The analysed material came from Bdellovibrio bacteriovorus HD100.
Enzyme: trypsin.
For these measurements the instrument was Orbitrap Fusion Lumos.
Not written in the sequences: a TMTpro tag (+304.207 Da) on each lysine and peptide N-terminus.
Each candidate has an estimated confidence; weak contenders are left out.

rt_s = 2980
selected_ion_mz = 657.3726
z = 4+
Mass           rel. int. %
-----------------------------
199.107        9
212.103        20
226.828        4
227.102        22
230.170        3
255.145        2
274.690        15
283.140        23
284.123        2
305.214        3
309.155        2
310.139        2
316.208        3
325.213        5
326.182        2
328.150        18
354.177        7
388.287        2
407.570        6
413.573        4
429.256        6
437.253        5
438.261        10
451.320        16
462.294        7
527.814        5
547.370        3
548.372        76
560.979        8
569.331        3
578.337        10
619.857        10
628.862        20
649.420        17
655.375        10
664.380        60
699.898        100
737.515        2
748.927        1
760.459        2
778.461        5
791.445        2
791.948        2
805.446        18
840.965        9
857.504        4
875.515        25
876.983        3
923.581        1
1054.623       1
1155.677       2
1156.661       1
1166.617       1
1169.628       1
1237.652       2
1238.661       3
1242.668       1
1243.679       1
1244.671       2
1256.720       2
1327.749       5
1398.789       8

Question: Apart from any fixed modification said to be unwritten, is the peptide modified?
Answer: No modification to report.

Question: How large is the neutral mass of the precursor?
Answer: M = (m/z − 1.00728) × 4 = 2625.461 Da.

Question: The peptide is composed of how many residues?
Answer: It contains 17 residues.

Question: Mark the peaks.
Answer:
mz,ion
199.107,internal TP
212.103,internal PN
227.102,internal PE
274.690,y2 2+
283.140,internal APN
305.214,whole tag
310.139,internal PET-H2O
316.208,y3-H2O 2+
325.213,y3 2+
328.150,internal PET
354.177,internal AAPN
429.256,y5-H2O 2+
438.261,y5 2+
451.320,y1
462.294,b3 2+
527.814,b4 2+
548.372,y2
569.331,b5-H2O 2+
578.337,b5 2+
619.857,b6-H2O 2+
628.862,b6 2+
649.420,y3
655.375,b7-H2O 2+
664.380,b7 2+
699.898,b8 2+
737.515,b1
760.459,y4-H2O
778.461,y4
805.446,b10 2+
840.965,b11 2+
857.504,y5-H2O
875.515,y5
923.581,b3
1054.623,b4
1155.677,b5
1256.720,b6
1327.749,b7
1398.789,b8

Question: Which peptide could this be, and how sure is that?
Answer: KGEMTTAAPNAAPETPK 99%

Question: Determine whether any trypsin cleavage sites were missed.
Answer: The number of missed sites is 1: after K1.

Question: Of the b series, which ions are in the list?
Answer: b1, b3, b4, b5, b6, b7, b8, b10 and b11.